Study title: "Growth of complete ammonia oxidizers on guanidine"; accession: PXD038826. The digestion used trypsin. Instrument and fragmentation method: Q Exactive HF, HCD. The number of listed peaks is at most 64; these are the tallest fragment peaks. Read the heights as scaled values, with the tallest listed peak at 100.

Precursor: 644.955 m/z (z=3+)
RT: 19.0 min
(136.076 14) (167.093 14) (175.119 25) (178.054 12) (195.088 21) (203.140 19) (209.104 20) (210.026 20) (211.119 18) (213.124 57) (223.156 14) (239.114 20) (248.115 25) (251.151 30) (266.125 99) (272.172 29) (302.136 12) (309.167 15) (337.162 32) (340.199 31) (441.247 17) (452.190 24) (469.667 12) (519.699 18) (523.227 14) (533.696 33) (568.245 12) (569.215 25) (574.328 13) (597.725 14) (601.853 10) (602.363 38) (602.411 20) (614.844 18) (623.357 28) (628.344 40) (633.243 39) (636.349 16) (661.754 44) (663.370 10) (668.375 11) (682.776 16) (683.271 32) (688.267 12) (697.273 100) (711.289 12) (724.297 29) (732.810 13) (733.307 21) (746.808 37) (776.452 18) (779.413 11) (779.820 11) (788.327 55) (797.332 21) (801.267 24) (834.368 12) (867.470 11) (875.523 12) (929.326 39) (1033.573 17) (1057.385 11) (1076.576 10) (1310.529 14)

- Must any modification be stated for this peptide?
  Yes, list carbamidomethylation on C7.

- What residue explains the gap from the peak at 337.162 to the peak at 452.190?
  The gap is 115.028, which matches aspartate (D), residue mass 115.027.

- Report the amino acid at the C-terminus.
  Alanine, symbol A.

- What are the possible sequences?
  AGHADAC[+57.0215]MDHAQGAVTHLA
Confidence: almost certain, 99%
Also possible: n/a

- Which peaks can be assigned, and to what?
  203.140,y2
340.199,y3
441.247,y4
668.375,y7
867.470,y9
834.368,y16^2
266.125,b3
337.162,b4
452.190,b5
523.227,b6
929.326,b9
533.696,b10^2
569.215,b11^2
633.243,b12^2
661.754,b13^2
697.273,b14^2
746.808,b15^2
797.332,b16^2
779.413,y8-17
248.115,b3-18
688.267,b14-18^2
788.327,b16-18^2
309.167,a4
167.093,int. GH-28
195.088,int. GH
209.104,int. HA
211.119,int. TH-28
223.156,int. HL-28
239.114,int. TH
251.151,int. HL

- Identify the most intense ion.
  m/z 697.273 = b14^2; the first 14 residues (AGHADACMDHAQGA), charge 2+.

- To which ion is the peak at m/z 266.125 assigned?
  The ion b3 accounts for m/z 266.125: the first 3 residues (AGH), charge 1+.

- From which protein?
  Metal-binding protein SmbP (smbP, A0A0S4KVU2), residues 94 to 112.